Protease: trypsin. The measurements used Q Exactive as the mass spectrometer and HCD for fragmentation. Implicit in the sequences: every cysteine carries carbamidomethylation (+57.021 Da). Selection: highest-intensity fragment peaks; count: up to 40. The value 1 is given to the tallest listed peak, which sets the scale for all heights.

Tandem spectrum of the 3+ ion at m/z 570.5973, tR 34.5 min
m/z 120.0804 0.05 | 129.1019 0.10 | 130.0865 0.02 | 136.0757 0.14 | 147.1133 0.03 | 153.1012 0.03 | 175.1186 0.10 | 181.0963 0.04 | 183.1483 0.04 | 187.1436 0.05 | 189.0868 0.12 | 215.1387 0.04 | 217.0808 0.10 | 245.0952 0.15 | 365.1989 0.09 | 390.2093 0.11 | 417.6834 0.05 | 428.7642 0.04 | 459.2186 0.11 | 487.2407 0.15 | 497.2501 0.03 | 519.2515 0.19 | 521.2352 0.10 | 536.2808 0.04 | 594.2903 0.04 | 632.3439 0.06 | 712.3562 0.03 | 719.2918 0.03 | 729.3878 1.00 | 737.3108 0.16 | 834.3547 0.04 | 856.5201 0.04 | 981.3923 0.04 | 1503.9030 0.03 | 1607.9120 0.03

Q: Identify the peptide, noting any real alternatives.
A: SEK[+114.0429]YDPM[+15.9949]PLESQR [confident]

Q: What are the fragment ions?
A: {"175.1186": "y1 +R", "390.2093": "y3 +SQ", "519.2515": "y4 +E", "632.3439": "y5 +L", "729.3878": "y6 +P", "365.1989": "y6++", "487.2407": "y8++ +PM[+15.9949]", "217.0808": "b2 +SE", "459.2186": "b3 +K[+114.0429]", "737.3108": "b5 +YD", "834.3547": "b6 +P", "417.6834": "b6++", "981.3923": "b7 +M[+15.9949]", "712.3562": "y6-NH3", "719.2918": "b5-H2O", "189.0868": "a2", "245.0952": "internal PM[+15.9949]", "521.2352": "internal K[+114.0429]YD", "136.0757": "Imm-Y"}

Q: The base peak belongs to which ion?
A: The ion observed at m/z 729.3878 is y6. It represents the last 6 residues (PLESQR), charge 1+.